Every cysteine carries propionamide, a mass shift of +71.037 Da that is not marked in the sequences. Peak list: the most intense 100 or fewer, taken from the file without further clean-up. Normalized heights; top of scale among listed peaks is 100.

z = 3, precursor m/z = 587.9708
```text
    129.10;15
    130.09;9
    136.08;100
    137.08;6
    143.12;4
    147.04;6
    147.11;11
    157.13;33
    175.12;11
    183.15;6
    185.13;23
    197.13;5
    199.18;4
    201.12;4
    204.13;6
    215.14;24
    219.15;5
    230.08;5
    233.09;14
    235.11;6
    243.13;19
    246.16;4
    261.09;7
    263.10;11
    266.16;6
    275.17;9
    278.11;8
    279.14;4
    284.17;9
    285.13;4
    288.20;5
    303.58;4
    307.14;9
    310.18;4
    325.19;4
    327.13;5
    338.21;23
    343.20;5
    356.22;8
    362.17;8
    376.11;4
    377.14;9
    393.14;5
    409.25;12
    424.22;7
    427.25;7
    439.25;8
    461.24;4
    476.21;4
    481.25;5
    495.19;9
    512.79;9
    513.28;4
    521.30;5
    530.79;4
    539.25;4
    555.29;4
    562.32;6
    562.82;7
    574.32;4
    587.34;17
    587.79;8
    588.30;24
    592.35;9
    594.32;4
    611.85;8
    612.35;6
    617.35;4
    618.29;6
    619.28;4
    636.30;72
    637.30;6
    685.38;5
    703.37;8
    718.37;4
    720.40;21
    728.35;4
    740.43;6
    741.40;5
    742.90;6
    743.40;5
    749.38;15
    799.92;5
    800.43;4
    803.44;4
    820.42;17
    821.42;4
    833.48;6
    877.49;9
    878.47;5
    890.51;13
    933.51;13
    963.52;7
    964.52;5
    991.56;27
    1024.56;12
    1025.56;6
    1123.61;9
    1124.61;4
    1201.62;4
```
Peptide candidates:
* YNDFVVFHETLLHK: 0.99
Elemental formula: C84H120N20O22
Intensity explained: 33%
Backbone bonds with an ion: 10 of 13
From protein: Sorting nexin-8 (SNX8, Q2KHV6)
Location: 105-118
Ions assigned: 129.10 y1-18, 130.09 y1-17, 136.08 imm(Y), 137.08 imm(Y) 13C, 147.11 y1, 261.09 b2-17, 266.16 y2-18, 278.11 b2, 284.17 y2, 362.17 internal-DFV, 376.11 b3-17, 377.14 internal-NDF, 393.14 b3, 439.25 y7(2+), 461.24 internal-DFVV, 476.21 internal-NDFV, 512.79 y8(2+), 562.32 y9(2+), 562.82 y9(2+) 13C, 611.85 y10(2+), 612.35 y10(2+) 13C, 685.38 y11(2+), 740.43 y6, 742.90 y12(2+), 743.40 y12(2+) 13C, 799.92 y13(2+), 877.49 y7, 1024.56 y8, 1025.56 y8 13C, 1123.61 y9, 1124.61 y9 13C
Likely also present: ELLAIPDNYK (2+), giving 243.13 b2, 310.18 y2, 356.22 b3, 424.22 y3, 427.25 b4, 539.25 y4, 636.30 y5, 749.38 y6, 820.42 y7

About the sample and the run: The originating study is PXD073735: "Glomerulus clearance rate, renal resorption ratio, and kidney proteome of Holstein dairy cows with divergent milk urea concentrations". Organism: Bos taurus. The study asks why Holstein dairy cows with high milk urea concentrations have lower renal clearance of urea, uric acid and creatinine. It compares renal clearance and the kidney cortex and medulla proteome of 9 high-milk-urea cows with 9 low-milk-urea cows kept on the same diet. Sample details: strain: German Holstein; material: kidney cortex and medulla; medium: total mixed ration, 15% crude protein. Digestion protease: trypsin. The mass spectrometer was Q Exactive HF.